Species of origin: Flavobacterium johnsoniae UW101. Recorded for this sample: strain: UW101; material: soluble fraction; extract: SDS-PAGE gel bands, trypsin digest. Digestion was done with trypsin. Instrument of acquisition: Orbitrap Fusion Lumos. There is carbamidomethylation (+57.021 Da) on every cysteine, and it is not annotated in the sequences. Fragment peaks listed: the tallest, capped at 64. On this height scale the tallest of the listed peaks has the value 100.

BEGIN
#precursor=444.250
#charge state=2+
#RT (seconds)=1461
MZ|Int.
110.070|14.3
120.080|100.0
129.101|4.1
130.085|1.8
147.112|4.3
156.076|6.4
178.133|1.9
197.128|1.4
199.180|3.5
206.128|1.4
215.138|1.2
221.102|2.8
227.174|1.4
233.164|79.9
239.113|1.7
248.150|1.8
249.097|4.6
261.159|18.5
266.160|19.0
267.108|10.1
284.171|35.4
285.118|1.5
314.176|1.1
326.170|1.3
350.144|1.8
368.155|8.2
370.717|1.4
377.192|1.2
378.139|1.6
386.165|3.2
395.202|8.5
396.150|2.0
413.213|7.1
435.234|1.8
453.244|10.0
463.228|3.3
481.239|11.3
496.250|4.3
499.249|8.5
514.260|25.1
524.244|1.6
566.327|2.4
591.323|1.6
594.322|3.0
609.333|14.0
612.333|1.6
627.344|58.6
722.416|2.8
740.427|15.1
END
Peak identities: {"Imm-H": 110.070, "Imm-F": 120.080, "y1-H2O": 129.101, "y1-NH3": 130.085, "y1": 147.112, "internal LT-H2O": 197.128, "internal LL-CO": 199.180, "internal LT": 215.138, "internal LL": 227.174, "a2": 233.164, "internal EH-CO": 239.113, "internal EH-H2O": 249.097, "b2": 261.159, "y2-H2O": 266.160, "internal EH": 267.108, "y2": 284.171, "y5²⁺": 314.176, "internal TEH-H2O": 350.144, "internal TEH": 368.155, "y6²⁺": 370.717, "y3-H2O": 395.202, "y3": 413.213, "internal LTEH": 481.239, "y4-H2O": 496.250, "y4": 514.260, "y5-H2O": 609.333, "y5": 627.344, "y6-H2O": 722.416, "y6": 740.427}
Match: FLLTEHK
Confidence: 0.99
Alternative assignments: none close
Elemental formula: C42H66N10O11 | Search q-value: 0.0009 | Protein: Acetate kinase (ackA, A5FE24) | Location: 166-172 | Precursor neutral mass: 886.485 Da | Cleavage: one end was not made by the enzyme | Residues the ladder does not order: none